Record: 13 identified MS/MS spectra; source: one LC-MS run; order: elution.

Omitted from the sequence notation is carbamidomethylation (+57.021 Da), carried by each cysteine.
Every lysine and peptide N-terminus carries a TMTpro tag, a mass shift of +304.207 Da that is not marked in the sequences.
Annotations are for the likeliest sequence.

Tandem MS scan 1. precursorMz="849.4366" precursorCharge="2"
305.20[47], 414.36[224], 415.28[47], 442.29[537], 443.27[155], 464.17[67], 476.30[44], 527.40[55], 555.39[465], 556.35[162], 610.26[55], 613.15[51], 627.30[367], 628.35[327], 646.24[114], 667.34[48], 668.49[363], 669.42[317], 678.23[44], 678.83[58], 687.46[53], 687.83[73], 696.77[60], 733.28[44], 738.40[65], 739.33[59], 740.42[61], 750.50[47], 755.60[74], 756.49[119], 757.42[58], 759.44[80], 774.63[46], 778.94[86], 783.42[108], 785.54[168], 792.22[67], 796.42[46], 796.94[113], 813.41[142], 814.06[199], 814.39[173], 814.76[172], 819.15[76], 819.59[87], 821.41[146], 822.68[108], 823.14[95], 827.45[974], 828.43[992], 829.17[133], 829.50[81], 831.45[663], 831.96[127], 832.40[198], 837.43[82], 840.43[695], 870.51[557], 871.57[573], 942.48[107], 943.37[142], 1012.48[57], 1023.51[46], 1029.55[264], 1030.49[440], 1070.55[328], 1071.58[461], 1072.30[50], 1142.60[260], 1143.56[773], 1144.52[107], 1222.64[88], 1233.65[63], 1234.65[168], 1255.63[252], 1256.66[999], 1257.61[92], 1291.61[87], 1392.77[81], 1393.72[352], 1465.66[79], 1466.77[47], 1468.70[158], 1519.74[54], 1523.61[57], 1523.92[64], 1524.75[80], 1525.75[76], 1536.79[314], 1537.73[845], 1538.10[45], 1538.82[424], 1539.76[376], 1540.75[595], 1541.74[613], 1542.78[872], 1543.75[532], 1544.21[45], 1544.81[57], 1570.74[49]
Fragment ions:
464.17: y4
627.30: y5
756.49: y6
827.45: y7
942.48: y8
1029.55: y9
1142.60: y10
1255.63: y11
442.29: b1
555.39: b2
668.49: b3
755.60: b4
870.51: b5
1070.55: b7
1233.65: b8
610.26: y5-NH3
1012.48: y9-NH3
527.40: a2
414.36: a1 or y7²⁺
443.27: b1 13C
556.35: b2 13C
757.42: y6 13C
Assignment: HLLSDAEYGTMR via the M+1 peak - 99%
Explained intensity: 25%
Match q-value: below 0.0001
Organism: Streptomyces formicae

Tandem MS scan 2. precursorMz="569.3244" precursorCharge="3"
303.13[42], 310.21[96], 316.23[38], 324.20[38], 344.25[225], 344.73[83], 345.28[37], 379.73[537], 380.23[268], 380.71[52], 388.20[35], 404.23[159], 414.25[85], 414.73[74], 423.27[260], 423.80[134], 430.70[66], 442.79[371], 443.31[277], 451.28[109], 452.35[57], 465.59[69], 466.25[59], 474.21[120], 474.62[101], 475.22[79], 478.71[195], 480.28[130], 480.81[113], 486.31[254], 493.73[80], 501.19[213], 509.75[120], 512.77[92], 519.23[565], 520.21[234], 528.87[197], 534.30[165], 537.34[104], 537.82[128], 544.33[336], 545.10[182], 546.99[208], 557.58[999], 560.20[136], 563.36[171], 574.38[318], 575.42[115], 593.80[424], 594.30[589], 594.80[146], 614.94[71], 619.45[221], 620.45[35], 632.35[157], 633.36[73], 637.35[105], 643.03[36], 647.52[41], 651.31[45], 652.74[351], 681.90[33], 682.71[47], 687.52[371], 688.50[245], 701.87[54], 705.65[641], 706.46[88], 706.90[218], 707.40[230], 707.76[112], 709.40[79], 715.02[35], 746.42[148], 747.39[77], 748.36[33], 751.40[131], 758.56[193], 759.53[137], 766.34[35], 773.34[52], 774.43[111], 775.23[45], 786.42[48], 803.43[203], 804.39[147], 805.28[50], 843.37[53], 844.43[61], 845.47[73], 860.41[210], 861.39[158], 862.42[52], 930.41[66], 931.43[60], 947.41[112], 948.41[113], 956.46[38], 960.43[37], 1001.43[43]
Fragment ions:
303.13: y2
404.23: y3
519.23: y4
632.35: y5
746.42: y6
803.43: y7
860.41: y8
430.70: y8²⁺
947.41: y9
474.21: y9²⁺
509.75: y10²⁺
574.38: b3
687.52: b4
758.56: b5
379.73: b5²⁺
845.47: b6
480.28: b8²⁺
537.34: b9²⁺
594.30: b10²⁺
701.87: b12²⁺
442.79: b7-H2O²⁺
520.21: y4 13C
575.42: b3 13C
633.36: y5 13C
747.39: y6 13C
Assignment: IGVIASGGNIDTQR via the M+1 peak - 99%
Explained intensity: 33%
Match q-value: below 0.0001
Organism: Streptomyces formicae

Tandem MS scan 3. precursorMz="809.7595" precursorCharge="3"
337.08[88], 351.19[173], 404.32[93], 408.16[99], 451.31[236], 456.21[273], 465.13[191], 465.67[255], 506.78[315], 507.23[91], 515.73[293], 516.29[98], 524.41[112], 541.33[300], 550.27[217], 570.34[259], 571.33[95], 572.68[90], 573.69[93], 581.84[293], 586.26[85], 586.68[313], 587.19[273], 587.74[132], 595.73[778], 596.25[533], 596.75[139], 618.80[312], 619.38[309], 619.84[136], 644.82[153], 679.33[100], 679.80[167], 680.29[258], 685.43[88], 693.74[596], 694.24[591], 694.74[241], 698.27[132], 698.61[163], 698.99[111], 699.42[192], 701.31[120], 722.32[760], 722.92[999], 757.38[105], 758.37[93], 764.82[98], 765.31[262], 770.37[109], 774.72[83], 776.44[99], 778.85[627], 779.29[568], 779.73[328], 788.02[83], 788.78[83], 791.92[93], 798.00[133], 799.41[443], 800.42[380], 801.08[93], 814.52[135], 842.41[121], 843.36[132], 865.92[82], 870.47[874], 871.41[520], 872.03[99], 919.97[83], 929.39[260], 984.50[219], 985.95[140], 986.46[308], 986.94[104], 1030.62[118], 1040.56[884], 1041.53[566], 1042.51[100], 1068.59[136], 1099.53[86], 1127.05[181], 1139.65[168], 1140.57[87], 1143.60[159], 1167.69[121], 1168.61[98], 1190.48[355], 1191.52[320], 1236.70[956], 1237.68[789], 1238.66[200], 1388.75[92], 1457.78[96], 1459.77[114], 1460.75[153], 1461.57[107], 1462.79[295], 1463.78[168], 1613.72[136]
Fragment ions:
456.21: y4
570.34: y5
698.27: y6
799.41: y7
870.47: y8
1040.56: y10
1139.65: y11
1236.70: y12
618.80: y12²⁺
698.99: y13²⁺
404.32: b1
701.31: b3
351.19: b3²⁺
1030.62: b6
515.73: b6²⁺
1190.48: b7
595.73: b7²⁺
693.74: b9²⁺
722.32: b10²⁺
778.85: b11²⁺
986.46: b15²⁺
1127.05: b18²⁺
919.97: b14-H2O²⁺
814.52: b4 or b12²⁺
929.39: b5 or b14²⁺
571.33: y5 13C
871.41: y8 13C
1041.53: y10 13C
1140.57: y11 13C
1191.52: b7 13C
1237.68: y12 13C
Assignment: VCHLDTCPVGIATQNPALR via the M+1 peak - 98%
Explained intensity: 47%
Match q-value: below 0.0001
Organism: Streptomyces formicae

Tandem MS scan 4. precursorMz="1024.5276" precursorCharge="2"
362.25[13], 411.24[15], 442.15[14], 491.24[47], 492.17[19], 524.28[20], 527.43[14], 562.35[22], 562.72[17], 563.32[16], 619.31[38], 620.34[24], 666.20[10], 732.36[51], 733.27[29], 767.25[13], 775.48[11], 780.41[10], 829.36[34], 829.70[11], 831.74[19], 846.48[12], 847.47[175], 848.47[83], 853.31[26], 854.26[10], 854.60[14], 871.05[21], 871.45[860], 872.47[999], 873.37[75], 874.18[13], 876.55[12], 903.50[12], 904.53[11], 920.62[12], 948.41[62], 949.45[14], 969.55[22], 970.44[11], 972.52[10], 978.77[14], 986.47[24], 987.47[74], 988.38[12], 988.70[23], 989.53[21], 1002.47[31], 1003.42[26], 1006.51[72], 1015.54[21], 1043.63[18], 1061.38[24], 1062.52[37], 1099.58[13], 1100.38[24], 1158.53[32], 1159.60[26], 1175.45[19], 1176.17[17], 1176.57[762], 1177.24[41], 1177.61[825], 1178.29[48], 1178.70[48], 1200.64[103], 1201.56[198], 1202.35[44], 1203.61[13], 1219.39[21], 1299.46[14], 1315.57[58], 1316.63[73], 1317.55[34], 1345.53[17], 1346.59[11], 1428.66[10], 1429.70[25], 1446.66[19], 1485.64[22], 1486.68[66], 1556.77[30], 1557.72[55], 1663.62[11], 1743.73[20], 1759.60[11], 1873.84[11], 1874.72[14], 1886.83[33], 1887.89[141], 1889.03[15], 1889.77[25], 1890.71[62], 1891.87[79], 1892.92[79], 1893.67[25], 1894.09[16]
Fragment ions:
871.45: y8
986.47: y9
1200.64: y11
1315.57: y12
1485.64: y14
1556.77: y15
491.24: b2
562.35: b3
619.31: b4
732.36: b5
847.47: b6
948.41: b7
1176.57: b9
853.31: y8-H2O
829.36: b6-H2O
1158.53: b9-H2O
1316.63: a11
492.17: b2 13C
733.27: b5 13C
848.47: b6 13C
854.26: y8-H2O 13C
949.45: b7 13C
1159.60: b9-H2O 13C
Assignment: GEAGIDTIDPATCGPLR via the M+1 peak - 99%
Explained intensity: 40%
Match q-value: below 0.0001
Organism: Streptomyces formicae

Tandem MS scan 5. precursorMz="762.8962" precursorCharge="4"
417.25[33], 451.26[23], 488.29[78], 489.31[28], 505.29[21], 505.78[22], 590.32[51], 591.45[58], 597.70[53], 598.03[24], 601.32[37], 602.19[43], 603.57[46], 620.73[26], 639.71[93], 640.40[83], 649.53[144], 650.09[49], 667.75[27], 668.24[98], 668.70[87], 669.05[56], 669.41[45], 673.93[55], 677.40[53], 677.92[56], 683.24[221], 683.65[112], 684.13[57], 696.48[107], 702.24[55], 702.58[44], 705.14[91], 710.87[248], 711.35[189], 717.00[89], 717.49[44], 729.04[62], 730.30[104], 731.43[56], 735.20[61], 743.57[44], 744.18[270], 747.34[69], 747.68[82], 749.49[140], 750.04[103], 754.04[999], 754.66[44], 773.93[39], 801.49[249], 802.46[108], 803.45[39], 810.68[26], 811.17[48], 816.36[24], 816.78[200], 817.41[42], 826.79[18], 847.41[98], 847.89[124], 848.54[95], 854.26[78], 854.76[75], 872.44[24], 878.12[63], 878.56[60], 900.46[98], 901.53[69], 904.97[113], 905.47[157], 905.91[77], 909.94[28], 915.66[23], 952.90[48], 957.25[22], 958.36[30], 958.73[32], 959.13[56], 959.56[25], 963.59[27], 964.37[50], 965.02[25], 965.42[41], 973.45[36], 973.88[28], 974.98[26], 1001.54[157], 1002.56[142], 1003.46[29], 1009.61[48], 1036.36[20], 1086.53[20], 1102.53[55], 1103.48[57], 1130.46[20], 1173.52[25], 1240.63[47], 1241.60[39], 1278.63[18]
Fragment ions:
417.25: y3
488.29: y4
601.32: y5
730.30: y6
801.49: y7
900.46: y8
1001.54: y9
1102.53: y10
590.32: b3
1240.63: b9
847.89: b13²⁺
649.53: b15³⁺
683.24: b16³⁺
717.00: b17³⁺
750.04: b18³⁺
904.97: b14²⁺ or y16²⁺
489.31: y4 13C
731.43: y6 13C
802.46: y7 13C
901.53: y8 13C
1241.60: b9 13C
Assignment: GEVISSTFDRPAEDHTTVAELAIER via the M+1 peak - 99%
Explained intensity: 26%
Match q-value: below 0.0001
Organism: Streptomyces formicae

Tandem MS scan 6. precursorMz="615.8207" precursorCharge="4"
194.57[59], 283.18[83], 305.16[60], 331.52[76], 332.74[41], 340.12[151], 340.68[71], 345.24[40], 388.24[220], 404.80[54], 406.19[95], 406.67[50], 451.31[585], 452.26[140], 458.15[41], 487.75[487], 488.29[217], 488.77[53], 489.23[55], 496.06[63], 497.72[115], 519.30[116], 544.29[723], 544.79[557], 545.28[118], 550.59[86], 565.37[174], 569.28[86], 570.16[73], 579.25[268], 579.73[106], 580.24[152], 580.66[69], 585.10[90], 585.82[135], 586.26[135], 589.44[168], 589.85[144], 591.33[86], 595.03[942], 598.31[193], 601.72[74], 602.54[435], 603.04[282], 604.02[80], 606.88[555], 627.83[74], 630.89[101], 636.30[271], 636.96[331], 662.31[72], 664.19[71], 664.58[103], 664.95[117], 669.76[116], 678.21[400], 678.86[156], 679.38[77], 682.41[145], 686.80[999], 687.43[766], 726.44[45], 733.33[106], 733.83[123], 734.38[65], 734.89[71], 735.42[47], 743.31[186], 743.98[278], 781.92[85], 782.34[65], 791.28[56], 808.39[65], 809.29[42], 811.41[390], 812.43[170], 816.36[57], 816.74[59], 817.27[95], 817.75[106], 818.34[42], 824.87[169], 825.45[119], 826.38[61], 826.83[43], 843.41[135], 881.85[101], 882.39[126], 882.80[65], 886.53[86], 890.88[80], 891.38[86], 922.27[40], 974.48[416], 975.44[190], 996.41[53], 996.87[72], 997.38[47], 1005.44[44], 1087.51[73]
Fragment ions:
451.31: y1
565.37: y2
283.18: y2²⁺
808.39: y4
497.72: y6²⁺
579.25: y7²⁺
636.30: y8²⁺
686.80: y9²⁺
743.31: y10²⁺
824.87: y11²⁺
519.30: b2
682.41: b3
811.41: b4
974.48: b5
487.75: b5²⁺
1087.51: b6
595.03: b7²⁺
733.33: b9²⁺
891.38: b12²⁺
585.82: b7-H2O²⁺
781.92: b10-H2O²⁺
452.26: y1 13C
809.29: y4 13C
812.43: b4 13C
975.44: b5 13C
Assignment: LTYEYLTNYDAENNK via the M+1 peak - 99%
Explained intensity: 39%
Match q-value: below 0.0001
Organism: Streptomyces formicae

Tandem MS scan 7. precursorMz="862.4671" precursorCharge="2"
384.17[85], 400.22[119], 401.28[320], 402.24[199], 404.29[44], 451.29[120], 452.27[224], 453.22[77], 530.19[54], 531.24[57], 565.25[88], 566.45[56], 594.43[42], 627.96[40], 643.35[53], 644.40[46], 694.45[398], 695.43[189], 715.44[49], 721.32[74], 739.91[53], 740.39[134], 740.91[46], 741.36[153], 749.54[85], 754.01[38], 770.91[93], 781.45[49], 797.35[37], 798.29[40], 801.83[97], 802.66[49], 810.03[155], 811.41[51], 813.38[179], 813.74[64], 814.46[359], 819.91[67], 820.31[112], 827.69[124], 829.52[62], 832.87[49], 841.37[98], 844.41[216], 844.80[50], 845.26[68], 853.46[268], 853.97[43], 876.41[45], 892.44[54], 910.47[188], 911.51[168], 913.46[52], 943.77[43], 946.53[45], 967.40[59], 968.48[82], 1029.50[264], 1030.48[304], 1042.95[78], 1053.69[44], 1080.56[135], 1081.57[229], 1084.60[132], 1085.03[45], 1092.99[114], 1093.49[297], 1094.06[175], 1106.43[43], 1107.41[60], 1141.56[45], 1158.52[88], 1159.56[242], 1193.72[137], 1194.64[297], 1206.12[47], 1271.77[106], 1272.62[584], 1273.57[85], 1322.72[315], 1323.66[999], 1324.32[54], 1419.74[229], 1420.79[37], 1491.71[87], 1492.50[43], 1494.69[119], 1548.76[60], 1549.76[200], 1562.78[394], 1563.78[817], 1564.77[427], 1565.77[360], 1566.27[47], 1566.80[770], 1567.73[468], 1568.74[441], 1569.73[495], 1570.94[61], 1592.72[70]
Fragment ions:
401.28: y3
530.19: y4
643.35: y5
813.38: y7
1029.50: y9
1158.52: y10
1271.77: y11
452.27: b1
565.25: b2
694.45: b3
781.45: b4
910.47: b5
967.40: b6
1080.56: b7
1193.72: b8
1322.72: b9
1419.74: b10
1548.76: b11
384.17: y3-NH3
1141.56: y10-NH3
892.44: b5-H2O
453.22: b1 13C
695.43: b3 13C
1420.79: b10 13C
Assignment: FLESEGLIEPER via the M+1 peak - 99%
Explained intensity: 22%
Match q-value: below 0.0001
Organism: Streptomyces formicae

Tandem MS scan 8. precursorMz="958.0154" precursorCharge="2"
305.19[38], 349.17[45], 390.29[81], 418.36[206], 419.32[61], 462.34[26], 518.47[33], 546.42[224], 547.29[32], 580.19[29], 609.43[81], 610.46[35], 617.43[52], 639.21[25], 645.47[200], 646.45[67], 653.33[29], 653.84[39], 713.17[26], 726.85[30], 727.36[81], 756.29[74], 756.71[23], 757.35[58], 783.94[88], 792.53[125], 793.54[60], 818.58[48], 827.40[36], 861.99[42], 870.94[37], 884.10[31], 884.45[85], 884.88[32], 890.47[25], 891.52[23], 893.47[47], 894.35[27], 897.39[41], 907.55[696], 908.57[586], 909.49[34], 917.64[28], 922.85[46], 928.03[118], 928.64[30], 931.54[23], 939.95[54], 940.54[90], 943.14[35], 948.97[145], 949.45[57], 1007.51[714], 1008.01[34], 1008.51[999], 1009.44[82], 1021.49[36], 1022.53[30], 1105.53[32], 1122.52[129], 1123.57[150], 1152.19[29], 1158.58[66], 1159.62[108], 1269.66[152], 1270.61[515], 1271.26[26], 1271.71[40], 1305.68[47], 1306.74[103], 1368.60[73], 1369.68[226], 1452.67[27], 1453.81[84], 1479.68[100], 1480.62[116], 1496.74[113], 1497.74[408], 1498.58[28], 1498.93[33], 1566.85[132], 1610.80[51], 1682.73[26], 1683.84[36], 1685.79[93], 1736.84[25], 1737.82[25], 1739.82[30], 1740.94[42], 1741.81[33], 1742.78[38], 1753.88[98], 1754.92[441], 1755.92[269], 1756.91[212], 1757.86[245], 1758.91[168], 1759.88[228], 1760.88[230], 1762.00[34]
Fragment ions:
349.17: y3
462.34: y4
609.43: y5
756.29: y6
893.47: y7
1007.51: y9
1122.52: y10
1269.66: y11
1496.74: y13
418.36: b1
546.42: b2
645.47: b3
792.53: b4
907.55: b5
1021.49: b7
1158.58: b8
1305.68: b9
1452.67: b10
1739.82: b13
1105.53: y10-NH3
1479.68: y13-NH3
890.47: b5-NH3
390.29: a1
518.47: a2
617.43: a3
419.32: b1 13C
547.29: b2 13C
610.46: y5 13C
646.45: b3 13C
793.54: b4 13C
894.35: y7 13C
1022.53: b7 13C
Assignment: LQVFDGGHFFISSR via the M+1 peak - 90%; else LQ(+0.98)VFDGGHFFISSR - 10%
The 1 Da shift has two readings: isotope or deamidation.
Explained intensity: 33%
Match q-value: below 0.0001
Organism: Streptomyces formicae

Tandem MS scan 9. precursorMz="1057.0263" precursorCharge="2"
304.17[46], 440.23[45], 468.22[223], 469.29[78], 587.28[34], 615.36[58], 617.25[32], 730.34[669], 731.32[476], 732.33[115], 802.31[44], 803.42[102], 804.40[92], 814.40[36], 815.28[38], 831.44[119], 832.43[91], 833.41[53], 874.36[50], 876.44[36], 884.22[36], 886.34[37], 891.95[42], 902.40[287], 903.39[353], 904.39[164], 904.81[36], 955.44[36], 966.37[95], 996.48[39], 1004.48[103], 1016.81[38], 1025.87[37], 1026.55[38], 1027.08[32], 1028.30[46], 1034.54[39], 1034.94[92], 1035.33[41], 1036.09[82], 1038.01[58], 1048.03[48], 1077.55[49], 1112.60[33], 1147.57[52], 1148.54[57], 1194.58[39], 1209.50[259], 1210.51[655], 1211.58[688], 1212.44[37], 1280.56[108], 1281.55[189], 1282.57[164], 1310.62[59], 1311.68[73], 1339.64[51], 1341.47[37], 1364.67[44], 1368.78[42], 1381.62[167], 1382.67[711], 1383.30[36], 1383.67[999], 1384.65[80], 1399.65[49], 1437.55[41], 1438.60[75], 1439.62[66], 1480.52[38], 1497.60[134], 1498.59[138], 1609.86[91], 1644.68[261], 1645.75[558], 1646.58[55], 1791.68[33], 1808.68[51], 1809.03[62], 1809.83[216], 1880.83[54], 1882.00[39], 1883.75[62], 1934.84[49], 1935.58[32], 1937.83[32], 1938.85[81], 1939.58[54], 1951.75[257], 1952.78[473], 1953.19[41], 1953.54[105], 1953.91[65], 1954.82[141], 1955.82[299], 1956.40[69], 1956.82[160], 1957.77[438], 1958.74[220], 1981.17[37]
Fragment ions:
304.17: y2
617.25: y5
802.31: y8
1112.60: y10
1209.50: y11
1280.56: y12
1381.62: y13
468.22: b1
615.36: b2
730.34: b3
831.44: b4
902.40: b5
1437.55: b10
1364.67: y13-NH3
440.23: a1
587.28: a2
803.42: a4
874.36: a5
1281.55: a8
469.29: b1 13C
Assignment: YFDTAPFYGAGLAEER via the M+2 peak - 90%
Explained intensity: 20%
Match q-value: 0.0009
Organism: Streptomyces formicae

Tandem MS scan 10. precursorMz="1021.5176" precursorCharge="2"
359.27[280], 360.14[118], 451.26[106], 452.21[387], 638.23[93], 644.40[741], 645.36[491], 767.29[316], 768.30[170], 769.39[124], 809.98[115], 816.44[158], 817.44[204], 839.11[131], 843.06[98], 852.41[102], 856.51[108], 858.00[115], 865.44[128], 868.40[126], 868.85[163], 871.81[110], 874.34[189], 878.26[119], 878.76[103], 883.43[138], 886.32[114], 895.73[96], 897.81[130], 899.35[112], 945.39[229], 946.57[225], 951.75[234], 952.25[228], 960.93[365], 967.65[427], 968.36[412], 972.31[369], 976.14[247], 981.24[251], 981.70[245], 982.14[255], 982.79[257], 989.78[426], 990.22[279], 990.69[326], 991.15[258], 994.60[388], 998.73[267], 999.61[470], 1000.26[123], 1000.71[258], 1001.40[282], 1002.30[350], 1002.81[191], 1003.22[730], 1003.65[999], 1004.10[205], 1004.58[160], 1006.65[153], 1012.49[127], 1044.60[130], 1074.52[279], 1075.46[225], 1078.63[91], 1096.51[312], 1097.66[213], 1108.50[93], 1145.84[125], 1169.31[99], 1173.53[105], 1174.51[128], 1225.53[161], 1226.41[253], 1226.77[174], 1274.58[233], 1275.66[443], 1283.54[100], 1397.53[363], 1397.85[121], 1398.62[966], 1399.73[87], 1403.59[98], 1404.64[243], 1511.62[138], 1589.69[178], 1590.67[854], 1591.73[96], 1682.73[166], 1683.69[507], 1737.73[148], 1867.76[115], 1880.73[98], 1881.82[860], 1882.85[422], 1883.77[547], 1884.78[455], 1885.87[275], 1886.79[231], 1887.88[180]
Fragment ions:
359.27: y3
644.40: y6
816.44: y8
945.39: y9
1074.52: y10
1173.53: y11
1274.58: y12
1403.59: y13
1589.69: y14
452.21: b1
638.23: b2
767.29: b3
868.40: b4
967.65: b5
1096.51: b6
1225.53: b7
1397.53: b9
1682.73: b12
1078.63: b6-H2O
768.30: b3 13C
1075.46: y10 13C
1097.66: b6 13C
Assignment: FWETVEEGDLGDLAR via the M+1 peak - 90%
Explained intensity: 21%
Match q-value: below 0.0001
Organism: Streptomyces formicae

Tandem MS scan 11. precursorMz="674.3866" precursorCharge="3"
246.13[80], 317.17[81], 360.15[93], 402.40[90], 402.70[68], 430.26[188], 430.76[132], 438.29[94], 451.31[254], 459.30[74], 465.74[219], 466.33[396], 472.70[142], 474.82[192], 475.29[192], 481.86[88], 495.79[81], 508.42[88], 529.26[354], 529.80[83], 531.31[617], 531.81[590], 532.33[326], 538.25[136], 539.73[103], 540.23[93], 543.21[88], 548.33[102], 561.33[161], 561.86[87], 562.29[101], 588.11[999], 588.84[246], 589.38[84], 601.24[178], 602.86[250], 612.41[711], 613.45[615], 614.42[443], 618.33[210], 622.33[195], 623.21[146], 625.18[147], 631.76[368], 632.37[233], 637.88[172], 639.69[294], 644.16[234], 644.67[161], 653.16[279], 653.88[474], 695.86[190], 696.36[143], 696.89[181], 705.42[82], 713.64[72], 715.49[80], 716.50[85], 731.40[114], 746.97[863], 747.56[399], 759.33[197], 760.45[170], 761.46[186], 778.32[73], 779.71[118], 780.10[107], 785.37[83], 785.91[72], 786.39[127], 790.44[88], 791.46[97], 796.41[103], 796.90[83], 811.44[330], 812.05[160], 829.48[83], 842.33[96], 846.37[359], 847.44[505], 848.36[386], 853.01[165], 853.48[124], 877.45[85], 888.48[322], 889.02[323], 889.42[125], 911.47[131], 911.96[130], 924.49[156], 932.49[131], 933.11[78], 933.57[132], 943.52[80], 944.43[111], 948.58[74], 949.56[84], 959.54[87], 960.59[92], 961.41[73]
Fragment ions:
246.13: y2
402.40: y4
612.41: y6
759.33: y7
846.37: y8
959.54: y9
790.44: b5
877.45: b6
948.58: b7
531.31: b8²⁺
588.11: b9²⁺
631.76: b10²⁺
888.48: b15²⁺
Assignment: SVAEVSALLSM(+15.99)PLGVAR via the M+1 peak - 90%
Explained intensity: 20%
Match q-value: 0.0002

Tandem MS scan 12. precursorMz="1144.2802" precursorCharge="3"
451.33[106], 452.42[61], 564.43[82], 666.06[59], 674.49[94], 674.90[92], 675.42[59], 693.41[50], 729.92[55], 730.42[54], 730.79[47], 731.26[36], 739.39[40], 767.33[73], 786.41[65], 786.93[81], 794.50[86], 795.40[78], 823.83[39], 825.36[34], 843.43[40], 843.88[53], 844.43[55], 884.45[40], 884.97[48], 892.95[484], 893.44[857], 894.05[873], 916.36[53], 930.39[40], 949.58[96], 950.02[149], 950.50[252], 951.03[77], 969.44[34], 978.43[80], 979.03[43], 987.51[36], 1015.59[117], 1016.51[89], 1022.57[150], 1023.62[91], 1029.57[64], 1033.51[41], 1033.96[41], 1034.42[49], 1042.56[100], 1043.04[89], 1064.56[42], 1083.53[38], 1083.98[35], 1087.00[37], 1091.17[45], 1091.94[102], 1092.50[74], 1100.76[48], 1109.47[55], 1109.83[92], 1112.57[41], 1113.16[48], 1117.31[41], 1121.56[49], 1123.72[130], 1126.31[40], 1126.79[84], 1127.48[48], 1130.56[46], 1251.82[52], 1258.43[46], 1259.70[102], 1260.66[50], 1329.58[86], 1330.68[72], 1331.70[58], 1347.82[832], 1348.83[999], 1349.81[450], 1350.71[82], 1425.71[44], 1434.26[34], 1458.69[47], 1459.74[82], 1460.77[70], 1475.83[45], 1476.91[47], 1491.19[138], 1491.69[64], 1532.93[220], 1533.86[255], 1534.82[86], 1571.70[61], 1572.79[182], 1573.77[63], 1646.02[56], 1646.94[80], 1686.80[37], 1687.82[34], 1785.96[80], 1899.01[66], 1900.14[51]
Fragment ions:
451.33: y1
564.43: y2
693.41: y3
794.50: y4
1022.57: y6
1347.82: y9
674.49: y9²⁺
1475.83: y10
1532.93: y11
1646.02: y12
1258.43: y20²⁺
1015.59: b6
1130.56: b7
1259.70: b8
1459.74: b10
1572.79: b11
786.93: b11²⁺
1686.80: b12
1785.96: b13
893.44: b13²⁺
1899.01: b14
950.02: b14²⁺
1042.56: b16²⁺
1091.17: b17²⁺
1434.26: b23²⁺
1491.19: b24²⁺
1112.57: b7-H2O
884.45: b13-H2O²⁺
1016.51: b6 13C
1023.62: y6 13C
1260.66: b8 13C
1460.77: b10 13C
1476.91: y10 13C
1533.86: y11 13C
1573.77: b11 13C
1687.82: b12 13C
1900.14: b14 13C
Assignment: FYTEAVN(+0.98)EAELNVLGQPEVDITELK - 95%
Error: +3.9 ppm
Explained intensity: 42%
Organism: Streptomyces formicae

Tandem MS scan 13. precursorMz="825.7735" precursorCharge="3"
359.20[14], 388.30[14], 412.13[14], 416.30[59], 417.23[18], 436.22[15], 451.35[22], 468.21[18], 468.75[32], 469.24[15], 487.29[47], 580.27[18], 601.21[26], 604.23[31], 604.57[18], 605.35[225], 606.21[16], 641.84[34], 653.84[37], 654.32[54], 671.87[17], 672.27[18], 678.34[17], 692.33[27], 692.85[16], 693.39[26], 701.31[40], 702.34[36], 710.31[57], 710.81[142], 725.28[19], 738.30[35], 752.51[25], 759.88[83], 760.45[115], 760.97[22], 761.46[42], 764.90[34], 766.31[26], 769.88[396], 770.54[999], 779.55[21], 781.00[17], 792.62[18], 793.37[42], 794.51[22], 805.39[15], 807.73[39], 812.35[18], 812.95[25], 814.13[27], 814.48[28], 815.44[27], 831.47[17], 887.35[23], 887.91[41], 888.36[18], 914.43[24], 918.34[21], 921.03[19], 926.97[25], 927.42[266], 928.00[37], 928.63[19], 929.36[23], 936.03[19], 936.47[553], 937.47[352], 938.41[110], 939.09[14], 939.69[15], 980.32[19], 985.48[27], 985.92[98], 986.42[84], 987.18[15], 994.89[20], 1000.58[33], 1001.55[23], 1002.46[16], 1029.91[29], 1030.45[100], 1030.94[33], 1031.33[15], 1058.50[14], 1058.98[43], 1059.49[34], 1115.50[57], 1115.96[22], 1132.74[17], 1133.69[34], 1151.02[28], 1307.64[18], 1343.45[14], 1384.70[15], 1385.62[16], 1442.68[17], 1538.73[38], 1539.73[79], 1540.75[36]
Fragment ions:
416.30: y4
487.29: y5
701.31: y7
814.48: y8
1000.58: y9
1538.73: y15
769.88: y15²⁺
766.31: b5
936.47: b7
1030.45: b18²⁺
985.92: b17-H2O²⁺ or b17-NH3²⁺
417.23: y4 13C
937.47: b7 13C
1001.55: y9 13C
Assignment: MGSADGLPGPTDAWITLAGLAR via the M+1 peak - 99%
Explained intensity: 31%
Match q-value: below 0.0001

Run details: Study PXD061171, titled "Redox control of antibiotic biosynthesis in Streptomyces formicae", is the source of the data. The sample was prepared from Streptomyces formicae. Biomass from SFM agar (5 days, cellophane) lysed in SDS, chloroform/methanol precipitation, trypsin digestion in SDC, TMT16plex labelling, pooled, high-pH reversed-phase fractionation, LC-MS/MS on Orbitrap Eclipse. The sample: material: whole-cell biomass; medium: SFM agar; time: 5 days growth. Protease for the digest: trypsin. Note that the data were acquired on Orbitrap Eclipse with CID fragmentation. Expect fragment mass errors of up to 0.5 m/z.